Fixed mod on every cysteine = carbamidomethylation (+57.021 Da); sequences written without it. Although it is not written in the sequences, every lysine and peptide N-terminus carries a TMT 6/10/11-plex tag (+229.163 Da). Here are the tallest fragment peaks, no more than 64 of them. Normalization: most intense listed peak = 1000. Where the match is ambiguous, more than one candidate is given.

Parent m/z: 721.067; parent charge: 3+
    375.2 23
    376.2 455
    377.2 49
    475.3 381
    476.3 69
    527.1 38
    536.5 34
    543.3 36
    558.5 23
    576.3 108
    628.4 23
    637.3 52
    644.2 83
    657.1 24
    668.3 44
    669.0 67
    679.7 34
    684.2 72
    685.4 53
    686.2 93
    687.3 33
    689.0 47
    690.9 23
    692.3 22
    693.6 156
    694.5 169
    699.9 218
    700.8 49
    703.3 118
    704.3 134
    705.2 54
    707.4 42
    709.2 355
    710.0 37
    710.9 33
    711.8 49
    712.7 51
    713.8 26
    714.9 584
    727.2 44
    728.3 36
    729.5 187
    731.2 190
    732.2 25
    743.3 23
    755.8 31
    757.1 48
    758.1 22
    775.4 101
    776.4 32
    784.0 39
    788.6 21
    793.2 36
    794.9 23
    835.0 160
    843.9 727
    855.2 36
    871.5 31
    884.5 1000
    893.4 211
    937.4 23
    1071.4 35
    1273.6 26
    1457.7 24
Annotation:
* 376.2 = y1 +K
* 475.3 = y2 +V
* 576.3 = y3 +T
* 704.3 = y4 +Q
* 775.4 = y5 +A
* 794.9 = y14^2
* 644.2 = b5
* 731.2 = b6 +S
* 1071.4 = b10
* 1273.6 = b12 +SD
* 637.3 = b12^2
* 693.6 = b13^2 +L
* 1457.7 = b14 +A
* 729.5 = b14^2
* 793.2 = b15^2 +Q
* 843.9 = b16^2 +T
* 893.4 = b17^2 +V
* 871.5 = y6-NH3
* 835.0 = b16-H2O^2
* 884.5 = b17-H2O^2
* 703.3 = a6
* 714.9 = parent-H2O^3
* 377.2 = y1 isotope
* 476.3 = y2 isotope
* 705.2 = y4 isotope
* 732.2 = b6 isotope
* 776.4 = y5 isotope
Shortlist: {"GQGTASPGSVSDLAQTVK": "99%"}
Calculated mass: 2160.1792 Da | Backbone bonds with an ion: 10 of 17 | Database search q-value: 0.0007 | Measured neutral mass: 2160.179 Da

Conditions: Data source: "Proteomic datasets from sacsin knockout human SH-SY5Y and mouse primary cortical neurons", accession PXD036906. Source species: Mus musculus. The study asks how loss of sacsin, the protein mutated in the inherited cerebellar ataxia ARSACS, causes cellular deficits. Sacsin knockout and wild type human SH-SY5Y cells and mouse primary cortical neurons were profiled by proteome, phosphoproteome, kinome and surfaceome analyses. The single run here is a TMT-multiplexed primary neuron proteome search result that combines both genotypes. Proteolysis: trypsin. Fragmentation used: CID. Fragments were measured at unit resolution, so match them within 0.5 m/z.